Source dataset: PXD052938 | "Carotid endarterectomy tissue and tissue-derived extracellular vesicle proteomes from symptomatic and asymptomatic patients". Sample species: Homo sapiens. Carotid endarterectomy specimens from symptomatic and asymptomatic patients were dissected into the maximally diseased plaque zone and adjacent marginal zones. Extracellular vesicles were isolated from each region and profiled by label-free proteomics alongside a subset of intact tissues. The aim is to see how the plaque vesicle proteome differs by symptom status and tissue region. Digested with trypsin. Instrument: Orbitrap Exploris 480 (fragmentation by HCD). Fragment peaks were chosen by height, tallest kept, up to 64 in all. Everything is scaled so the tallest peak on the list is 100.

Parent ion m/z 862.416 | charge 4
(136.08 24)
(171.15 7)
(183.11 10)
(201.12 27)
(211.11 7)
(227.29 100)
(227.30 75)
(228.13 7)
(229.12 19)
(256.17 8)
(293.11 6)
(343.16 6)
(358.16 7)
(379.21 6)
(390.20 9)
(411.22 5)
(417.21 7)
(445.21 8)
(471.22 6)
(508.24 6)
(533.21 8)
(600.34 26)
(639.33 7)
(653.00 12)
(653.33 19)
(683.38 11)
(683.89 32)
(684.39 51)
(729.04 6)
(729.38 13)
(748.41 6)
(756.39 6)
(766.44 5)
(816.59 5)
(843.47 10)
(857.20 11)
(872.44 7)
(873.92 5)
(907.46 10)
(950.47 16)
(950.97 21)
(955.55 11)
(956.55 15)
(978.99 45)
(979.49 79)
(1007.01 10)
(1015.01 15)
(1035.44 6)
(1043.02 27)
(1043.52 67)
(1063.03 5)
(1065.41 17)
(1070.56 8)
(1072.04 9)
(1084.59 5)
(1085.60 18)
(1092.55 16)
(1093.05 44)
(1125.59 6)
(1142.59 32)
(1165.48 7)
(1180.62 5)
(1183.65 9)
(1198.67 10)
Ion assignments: 379.21 = y3 +GFR | 1180.62 = y10 | 873.92 = y15++ | 978.99 = y17++ +PL | 653.00 = y17+++ | 1043.02 = y19++ +GA | 1092.55 = y20++ +V | 229.12 = b2 +DL | 343.16 = b3 +N | 471.22 = b4 +Q | 1065.41 = b9 | 211.11 = b2-H2O | 201.12 = a2 | 228.13 = internal VGA | 256.17 = internal VVG | 411.22 = internal APLE | 136.08 = immonium Y | 653.33 = y17+++ M+1 | 979.49 = y17++ M+1
Peptide: DLNQDSYNDVVVGAPLEDNHAGAIYIFHGFR 90%
Modifications: none
Calculated monoisotopic mass: 3445.6327 Da
Matched intensity: 31%
Backbone bonds with an ion: 10 of 30
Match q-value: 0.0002
From protein: Integrin alpha-11 (ITGA11, Q9UKX5)
Location: 551-581
Neutral mass: 3445.635 Da
Order not shown by the fragments: D1-L2, D5-D9, G13-A14, P15-L16, E17-A21, G22-H28, G29-R31
Probable co-eluting peptide: EVEPALELLEPIDQK, charge 2, m/z 861.96; its peaks: 358.16 = b3 | 390.20 = y3 | 600.34 = y5 | 639.33 = b6 | 729.38 = y6 | 955.55 = y8 | 1084.59 = y9